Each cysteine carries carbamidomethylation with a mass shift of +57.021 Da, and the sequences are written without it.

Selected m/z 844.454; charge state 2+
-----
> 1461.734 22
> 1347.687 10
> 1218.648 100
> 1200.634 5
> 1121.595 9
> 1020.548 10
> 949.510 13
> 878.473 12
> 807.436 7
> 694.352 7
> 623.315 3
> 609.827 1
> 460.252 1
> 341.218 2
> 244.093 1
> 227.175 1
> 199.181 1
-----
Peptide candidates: {"IINEPTAAAIAYGLDR": "near certain"}
Mods: none
Formula: C75H122N20O24
Explained intensity: 100%
Cleavages seen: 11 of 15
Observed mass: 1686.893 Da
Stretches of unproven order: G13-R16
Peak annotations: 1218.648 is y12; 1461.734 is y14; 949.510 is y9; 878.473 is y8; 1347.687 is y13; 1020.548 is y10; 1121.595 is y11; 694.352 is y6; 807.436 is y7; 1200.634 is y12-H2O; 623.315 is y5; 341.218 is b3; 199.181 is a2; 609.827 is y12++; 460.252 is y4; 244.093 is int. NE; 227.175 is b2

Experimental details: This sample is of Homo sapiens origin. Conditions of this sample: clinical group: ovarian cancer metastasis; extract: ECM enrichment, urea solubilization, trypsin digest. Protease used: trypsin. Run on Q Exactive.